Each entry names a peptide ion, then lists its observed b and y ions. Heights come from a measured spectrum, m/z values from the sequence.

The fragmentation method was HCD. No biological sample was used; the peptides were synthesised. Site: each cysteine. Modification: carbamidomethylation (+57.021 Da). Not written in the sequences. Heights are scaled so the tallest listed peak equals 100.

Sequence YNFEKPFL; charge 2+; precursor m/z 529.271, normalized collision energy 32
132.102, Intensität 48 (y1)
278.114, Intensität 72 (b2)
279.170, Intensität 24 (y2)
376.223, Intensität 100 (y3)
425.182, Intensität 10 (b3)
504.318, Intensität 53 (y4)
633.361, Intensität 28 (y5)
780.429, Intensität 45 (y6)
894.472, Intensität 21 (y7)
926.441, Intensität 4 (b7)

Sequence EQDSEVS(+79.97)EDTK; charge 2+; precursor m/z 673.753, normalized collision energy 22
147.113, Intensität 11 (y1)
248.160, Intensität 30 (y2)
258.108, Intensität 22 (b2)
363.187, Intensität 14 (y3)
492.230, Intensität 13 (y4)
659.228, Intensität 100 (y5)
688.278, Intensität 7 (b6)
758.297, Intensität 43 (y6)
887.339, Intensität 18 (y7)
974.371, Intensität 32 (y8)
1089.398, Intensität 66 (y9)
1099.346, Intensität 12 (b9)

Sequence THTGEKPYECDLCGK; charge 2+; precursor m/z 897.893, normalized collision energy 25
204.134, Intensität 22 (y2)
239.114, Intensität 99 (b2)
340.162, Intensität 29 (b3)
364.165, Intensität 49 (y3)
477.249, Intensität 33 (y4)
526.226, Intensität 45 (b5)
654.321, Intensität 59 (b6)
778.840, Intensität 84 (y13^2)
796.329, Intensität 32 (b13^2)
824.840, Intensität 15 (b14^2)
847.369, Intensität 21 (y14^2)
1141.465, Intensität 100 (y9)
1269.560, Intensität 15 (y10)
1318.537, Intensität 23 (b11)
1431.621, Intensität 17 (b12)
1455.624, Intensität 28 (y12)
1556.672, Intensität 37 (y13)